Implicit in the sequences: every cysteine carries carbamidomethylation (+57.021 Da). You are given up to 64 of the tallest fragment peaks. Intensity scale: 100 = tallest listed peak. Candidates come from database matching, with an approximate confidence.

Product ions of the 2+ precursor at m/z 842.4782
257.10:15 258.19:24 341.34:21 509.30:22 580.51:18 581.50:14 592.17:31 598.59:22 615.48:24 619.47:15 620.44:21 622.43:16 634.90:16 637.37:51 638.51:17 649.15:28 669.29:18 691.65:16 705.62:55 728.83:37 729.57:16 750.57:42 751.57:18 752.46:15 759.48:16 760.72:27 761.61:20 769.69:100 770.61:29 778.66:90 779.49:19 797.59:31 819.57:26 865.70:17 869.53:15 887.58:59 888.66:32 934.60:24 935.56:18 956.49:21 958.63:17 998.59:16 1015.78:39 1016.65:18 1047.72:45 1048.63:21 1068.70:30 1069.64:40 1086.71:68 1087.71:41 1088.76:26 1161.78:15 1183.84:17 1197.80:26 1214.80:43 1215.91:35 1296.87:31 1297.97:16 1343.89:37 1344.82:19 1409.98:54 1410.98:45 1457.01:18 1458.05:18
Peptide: unknown

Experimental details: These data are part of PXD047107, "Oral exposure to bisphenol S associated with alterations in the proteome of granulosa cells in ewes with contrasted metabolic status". Sample: Ovis aries. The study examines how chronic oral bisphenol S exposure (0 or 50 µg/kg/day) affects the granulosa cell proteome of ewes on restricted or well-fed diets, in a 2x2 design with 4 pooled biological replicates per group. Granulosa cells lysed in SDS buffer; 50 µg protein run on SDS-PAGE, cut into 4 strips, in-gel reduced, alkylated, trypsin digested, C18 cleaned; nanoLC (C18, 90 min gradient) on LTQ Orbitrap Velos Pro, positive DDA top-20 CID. Sample details: strain: Ile-de-France; material: granulosa cells from preovulatory follicles; fraction: gel band 2. Peptides were generated by digestion with trypsin. Tandem mass spectra were obtained on LTQ Orbitrap Velos. MS2 resolution: low (0.5 m/z tolerance).